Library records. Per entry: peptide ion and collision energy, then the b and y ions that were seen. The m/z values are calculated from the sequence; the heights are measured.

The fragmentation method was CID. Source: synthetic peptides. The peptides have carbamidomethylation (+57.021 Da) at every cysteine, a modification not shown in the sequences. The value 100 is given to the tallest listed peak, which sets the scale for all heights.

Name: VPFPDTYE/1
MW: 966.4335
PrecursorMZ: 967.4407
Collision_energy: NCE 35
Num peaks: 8
344.197 2 b3
412.171 3 y3
556.277 12 b5
624.251 100 y5
657.324 7 b6
771.320 35 y6
820.388 17 b7
868.372 27 y7

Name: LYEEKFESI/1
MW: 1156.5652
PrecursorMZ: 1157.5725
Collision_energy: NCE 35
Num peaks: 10
406.197 4 b3
535.240 20 b4
623.340 13 y5
663.335 24 b5
752.383 17 y6
810.403 63 b6
881.425 11 y7
939.446 100 b7
1026.478 69 b8
1044.488 8 y8

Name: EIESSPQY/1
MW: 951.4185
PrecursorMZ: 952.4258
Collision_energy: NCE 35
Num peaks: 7
310.140 1 y2
407.193 100 y3
494.225 9 y4
546.241 4 b5
581.257 5 y5
710.299 6 y6
771.352 8 b7

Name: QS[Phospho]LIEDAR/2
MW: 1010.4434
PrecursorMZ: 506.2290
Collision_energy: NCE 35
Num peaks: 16
175.119 18 y1
246.156 63 y2
296.064 4 b2
302.158 4 y5++
358.701 7 y6++
361.183 38 y3
409.148 4 b3
442.200 17 y7++
490.226 100 y4
522.232 5 b4
603.310 19 y5
651.275 12 b5
716.394 4 y6
766.302 30 b6
837.339 4 b7
883.392 4 y7